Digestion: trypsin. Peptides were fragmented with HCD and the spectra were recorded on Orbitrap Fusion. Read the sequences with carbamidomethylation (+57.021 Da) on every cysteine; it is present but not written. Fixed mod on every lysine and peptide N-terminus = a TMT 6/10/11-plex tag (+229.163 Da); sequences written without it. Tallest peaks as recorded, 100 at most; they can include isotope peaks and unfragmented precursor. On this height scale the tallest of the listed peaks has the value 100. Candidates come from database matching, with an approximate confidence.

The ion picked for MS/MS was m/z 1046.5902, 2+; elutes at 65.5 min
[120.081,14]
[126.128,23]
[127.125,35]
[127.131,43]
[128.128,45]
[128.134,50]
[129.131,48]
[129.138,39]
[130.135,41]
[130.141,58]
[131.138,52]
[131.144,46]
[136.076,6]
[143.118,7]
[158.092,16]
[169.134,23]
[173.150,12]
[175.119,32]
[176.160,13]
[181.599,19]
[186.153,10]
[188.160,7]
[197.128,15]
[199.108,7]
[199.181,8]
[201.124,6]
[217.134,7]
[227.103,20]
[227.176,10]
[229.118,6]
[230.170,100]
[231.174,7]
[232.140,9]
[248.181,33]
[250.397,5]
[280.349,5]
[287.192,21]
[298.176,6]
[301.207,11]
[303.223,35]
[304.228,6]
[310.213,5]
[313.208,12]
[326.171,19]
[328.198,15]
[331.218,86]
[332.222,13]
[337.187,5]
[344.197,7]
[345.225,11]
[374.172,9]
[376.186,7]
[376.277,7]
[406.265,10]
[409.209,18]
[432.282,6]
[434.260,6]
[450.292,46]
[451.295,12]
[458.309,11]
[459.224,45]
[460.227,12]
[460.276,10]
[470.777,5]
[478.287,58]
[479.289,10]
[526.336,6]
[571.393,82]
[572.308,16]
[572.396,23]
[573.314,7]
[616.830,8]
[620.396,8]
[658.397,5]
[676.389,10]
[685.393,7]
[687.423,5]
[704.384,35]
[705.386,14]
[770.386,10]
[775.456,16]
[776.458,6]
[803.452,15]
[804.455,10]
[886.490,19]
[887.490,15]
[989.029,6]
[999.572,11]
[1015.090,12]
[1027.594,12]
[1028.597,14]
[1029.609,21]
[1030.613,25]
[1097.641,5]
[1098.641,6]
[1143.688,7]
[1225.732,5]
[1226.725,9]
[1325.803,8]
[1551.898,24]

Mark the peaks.
cleaved tag: 230.170
b1: 331.218
y5: 571.393
b2: 478.287
tag reporter: 130.141
tag reporter: 131.138
tag reporter: 128.134
tag reporter: 129.131
tag reporter: 131.144
a2: 450.292
tag reporter: 128.128
int(PVFD): 459.224
tag reporter: 127.131
tag reporter: 130.135
tag reporter: 129.138
a1: 303.223
b4: 704.384
tag reporter: 127.125
y1: 175.119
y9 13C: 1030.613
tag reporter: 126.128
y5 13C: 572.396
y9: 1029.609
int(PEV): 326.171
b6-CH4SO: 886.490
int(PVFDI): 572.308
a5: 775.456
y1-NH3: 158.092
b5: 803.452
y3-NH3: 328.198
b6-CH4SO 13C: 887.490
F immonium: 120.081
b4 13C: 705.386
b1 13C: 332.222
a2 13C: 451.295
int(PVFD) 13C: 460.227
y4: 458.309
b7-CH4SO: 999.572
y3: 345.225
a4: 676.389
b2 13C: 479.289
b5 13C: 804.455
b2-H2O: 460.276
y2: 232.140
int(FPE): 374.172
cleaved tag 13C: 231.174
int(PVF): 344.197
int(FDI): 376.186
int(PVFDIL): 685.393
int(PVFDI) 13C: 573.314
a1 13C: 304.228
a5 13C: 776.458
y11-CH4SO: 1225.732
int(IPV): 310.213

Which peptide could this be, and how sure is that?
{"TFPEVM(+15.99)IPVFDILLGR": 0.99}

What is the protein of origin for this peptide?
Ubiquitin conjugation factor E4 A (Ube4a, Q6P7A2), residues 264 to 279.

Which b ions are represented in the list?
b1, b2, b4 and b5.

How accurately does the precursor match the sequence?
The error is +0.8 ppm relative to the theoretical m/z of 1046.5893.